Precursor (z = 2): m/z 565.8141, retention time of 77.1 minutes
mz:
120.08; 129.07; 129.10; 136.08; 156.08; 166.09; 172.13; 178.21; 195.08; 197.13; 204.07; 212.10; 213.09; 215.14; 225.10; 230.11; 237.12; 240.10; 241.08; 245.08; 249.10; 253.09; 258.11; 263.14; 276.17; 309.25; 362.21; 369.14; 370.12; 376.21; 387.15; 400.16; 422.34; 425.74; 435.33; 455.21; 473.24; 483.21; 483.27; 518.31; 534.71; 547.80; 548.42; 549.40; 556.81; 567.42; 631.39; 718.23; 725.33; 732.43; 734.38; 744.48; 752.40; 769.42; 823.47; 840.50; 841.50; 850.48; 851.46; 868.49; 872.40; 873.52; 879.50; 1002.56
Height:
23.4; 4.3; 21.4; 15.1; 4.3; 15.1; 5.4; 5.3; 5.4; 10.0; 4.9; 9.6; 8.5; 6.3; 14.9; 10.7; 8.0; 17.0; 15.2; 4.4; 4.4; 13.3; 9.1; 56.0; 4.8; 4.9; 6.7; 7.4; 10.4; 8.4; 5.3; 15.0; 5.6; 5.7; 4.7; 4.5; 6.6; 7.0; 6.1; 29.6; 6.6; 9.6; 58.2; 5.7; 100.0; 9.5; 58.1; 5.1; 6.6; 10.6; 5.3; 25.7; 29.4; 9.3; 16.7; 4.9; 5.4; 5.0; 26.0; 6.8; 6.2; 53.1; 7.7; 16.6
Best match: QEEILRVPF (confidence 0.99)
Modifications: none
Monoisotopic mass: 1129.6132 Da
Backbone bonds with an ion: 8 of 8
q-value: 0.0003
Stretches of unproven order: none
Fragment matches: 120.08 = immonium F; 166.09 = y1; 197.13 = internal VP; 230.11 = a2; 240.10 = b2-H2O; 241.08 = b2-NH3; 258.11 = b2; 263.14 = y2; 362.21 = y3; 369.14 = b3-H2O; 370.12 = b3-NH3; 376.21 = b6-H2O(2+); 387.15 = b3; 425.74 = b7-H2O(2+); 483.21 = b4-NH3; 483.27 = b8(2+); 518.31 = y4; 556.81 = precursor-H2O(2+); 631.39 = y5; 744.48 = y6; 752.40 = b6-NH3; 769.42 = b6; 840.50 = a7; 850.48 = b7-H2O; 851.46 = b7-NH3; 868.49 = b7; 873.52 = y7; 1002.56 = y8

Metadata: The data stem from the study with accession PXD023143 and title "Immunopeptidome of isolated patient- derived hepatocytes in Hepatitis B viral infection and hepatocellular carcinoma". Organism: Homo sapiens. Experimental condition: extract: HLA-I bound peptides (immunoprecipitation). The peptides were not produced by a protease digestion step. The spectra come from Orbitrap Fusion Lumos, and fragmentation was by HCD.